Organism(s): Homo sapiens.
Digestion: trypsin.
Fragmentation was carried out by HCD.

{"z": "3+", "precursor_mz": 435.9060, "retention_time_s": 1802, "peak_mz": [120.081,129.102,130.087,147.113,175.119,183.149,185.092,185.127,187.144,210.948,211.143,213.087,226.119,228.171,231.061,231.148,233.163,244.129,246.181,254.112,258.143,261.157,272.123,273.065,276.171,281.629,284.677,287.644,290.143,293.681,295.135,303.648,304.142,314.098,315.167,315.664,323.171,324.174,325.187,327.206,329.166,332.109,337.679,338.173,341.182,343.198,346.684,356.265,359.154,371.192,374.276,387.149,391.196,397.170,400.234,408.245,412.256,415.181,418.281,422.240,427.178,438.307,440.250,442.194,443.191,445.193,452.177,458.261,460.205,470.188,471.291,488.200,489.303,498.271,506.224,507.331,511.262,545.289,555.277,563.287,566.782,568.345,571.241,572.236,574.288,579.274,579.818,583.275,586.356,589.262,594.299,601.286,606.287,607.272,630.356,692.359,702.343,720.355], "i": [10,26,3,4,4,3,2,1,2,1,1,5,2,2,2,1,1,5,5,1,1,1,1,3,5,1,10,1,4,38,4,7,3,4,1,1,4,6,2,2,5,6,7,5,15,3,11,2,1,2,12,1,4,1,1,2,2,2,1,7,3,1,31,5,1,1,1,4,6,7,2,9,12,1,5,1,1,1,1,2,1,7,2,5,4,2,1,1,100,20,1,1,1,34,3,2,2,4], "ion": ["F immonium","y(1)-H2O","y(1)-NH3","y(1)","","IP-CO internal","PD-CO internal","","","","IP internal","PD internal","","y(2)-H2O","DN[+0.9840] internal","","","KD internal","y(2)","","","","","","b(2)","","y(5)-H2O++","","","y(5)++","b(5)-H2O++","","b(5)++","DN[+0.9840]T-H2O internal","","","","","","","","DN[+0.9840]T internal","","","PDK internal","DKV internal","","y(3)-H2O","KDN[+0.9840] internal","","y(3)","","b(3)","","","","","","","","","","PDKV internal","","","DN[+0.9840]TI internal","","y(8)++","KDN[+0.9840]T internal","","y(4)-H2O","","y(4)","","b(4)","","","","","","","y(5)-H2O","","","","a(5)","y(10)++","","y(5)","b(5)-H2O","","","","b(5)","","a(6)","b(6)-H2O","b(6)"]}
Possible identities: {"FKDN[+0.9840]TIPDKVK": "99%"}
Mods: deamidation on N4 | Elemental formula: C59H96N14O19 | Mass error: -1.1 ppm | From protein: M-phase inducer phosphatase 3 (CDC25C, P30307) | Position in protein: 232-242 | Taxon: Homo sapiens | Order not fixed by the main ion series: none